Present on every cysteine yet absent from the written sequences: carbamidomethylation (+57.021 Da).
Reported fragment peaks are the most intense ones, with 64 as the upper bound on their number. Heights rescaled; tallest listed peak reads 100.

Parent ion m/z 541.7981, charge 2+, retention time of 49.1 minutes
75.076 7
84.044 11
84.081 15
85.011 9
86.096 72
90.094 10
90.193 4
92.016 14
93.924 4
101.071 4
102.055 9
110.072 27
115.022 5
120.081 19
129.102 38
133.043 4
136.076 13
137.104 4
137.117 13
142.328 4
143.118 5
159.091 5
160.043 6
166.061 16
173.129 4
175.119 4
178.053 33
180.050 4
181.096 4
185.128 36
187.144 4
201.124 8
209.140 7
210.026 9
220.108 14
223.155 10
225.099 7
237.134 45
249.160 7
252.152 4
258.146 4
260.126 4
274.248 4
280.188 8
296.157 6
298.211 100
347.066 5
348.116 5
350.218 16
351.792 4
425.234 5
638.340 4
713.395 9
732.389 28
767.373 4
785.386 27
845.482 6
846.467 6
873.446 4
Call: none found
Observed mass: 1081.582 Da

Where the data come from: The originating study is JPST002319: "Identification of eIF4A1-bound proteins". This sample is of Homo sapiens origin. Experimental condition: strain: HEK293; material: cells; extract: streptavidin pulldown; silac mix: light naive cells vs heavy SBP-tagged eIF4A1-expressing cells. enzyme=trypsin. MS instrument: Q Exactive.